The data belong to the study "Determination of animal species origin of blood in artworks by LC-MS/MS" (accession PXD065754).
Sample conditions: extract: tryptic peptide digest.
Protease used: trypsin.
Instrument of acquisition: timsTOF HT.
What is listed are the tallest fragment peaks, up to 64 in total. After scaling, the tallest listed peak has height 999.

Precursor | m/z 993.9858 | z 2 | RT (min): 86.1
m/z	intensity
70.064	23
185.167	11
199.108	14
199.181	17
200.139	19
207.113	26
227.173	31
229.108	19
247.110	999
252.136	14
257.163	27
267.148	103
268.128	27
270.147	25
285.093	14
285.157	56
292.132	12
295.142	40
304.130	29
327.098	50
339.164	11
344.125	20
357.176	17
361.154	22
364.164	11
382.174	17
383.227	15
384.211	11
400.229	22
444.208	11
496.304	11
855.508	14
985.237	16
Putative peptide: FFSSFGNLSSPTAILGNPM
ID confidence: 60%
Measured neutral mass: 1985.957 Da
Fragment annotation:
247.110 y2
267.148 a2
285.157 int. GNL
295.142 b2
270.147 int. PTA
70.064 P immonium
361.154 y3
344.125 y3-NH3
382.174 b3
357.176 int. SPTA
383.227 int. PTAI
252.136 int. PTA-H2O
199.108 int. PT
292.132 int. SFG
364.164 b3-H2O